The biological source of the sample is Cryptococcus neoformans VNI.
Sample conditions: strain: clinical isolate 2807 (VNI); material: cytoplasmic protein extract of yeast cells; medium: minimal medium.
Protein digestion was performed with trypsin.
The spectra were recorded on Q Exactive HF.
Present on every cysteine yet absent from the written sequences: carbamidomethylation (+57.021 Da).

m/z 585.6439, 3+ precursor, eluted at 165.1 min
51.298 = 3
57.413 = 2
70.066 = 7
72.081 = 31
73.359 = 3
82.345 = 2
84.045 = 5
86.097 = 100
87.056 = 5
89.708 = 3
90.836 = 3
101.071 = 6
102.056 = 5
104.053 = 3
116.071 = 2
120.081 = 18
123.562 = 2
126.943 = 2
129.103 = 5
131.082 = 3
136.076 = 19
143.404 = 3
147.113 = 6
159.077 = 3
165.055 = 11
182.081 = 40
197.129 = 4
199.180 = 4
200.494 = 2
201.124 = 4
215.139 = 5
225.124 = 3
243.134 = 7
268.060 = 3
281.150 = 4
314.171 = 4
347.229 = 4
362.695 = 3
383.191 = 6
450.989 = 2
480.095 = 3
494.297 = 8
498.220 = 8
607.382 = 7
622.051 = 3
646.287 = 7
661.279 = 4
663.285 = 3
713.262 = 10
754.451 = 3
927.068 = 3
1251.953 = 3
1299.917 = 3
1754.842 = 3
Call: IEAMNSLQNFIFSLK [99%]
Molecular formula: C80H127N19O23S
Theoretical neutral mass: 1753.9073 Da
Error: +1.5 ppm
Intensity explained: 49%
Cleavages seen: 8 of 14
Residues the ladder does not order: I1-E2, M4-S6, L7-N9, S13-L14
Marked peaks:
147.113,y1 +K
347.229,y3 +SL
494.297,y4 +F
607.382,y5 +I
754.451,y6 +F
243.134,b2 +IE
314.171,b3 +A
646.287,b6 +MNS
129.103,y1-H2O
225.124,b2-H2O
215.139,a2
201.124,int(SL)
84.045,imm(E-H2O)
86.097,imm(L/I)
87.056,imm(N)
101.071,imm(Q)
102.056,imm(E)
104.053,imm(M)
120.081,imm(F)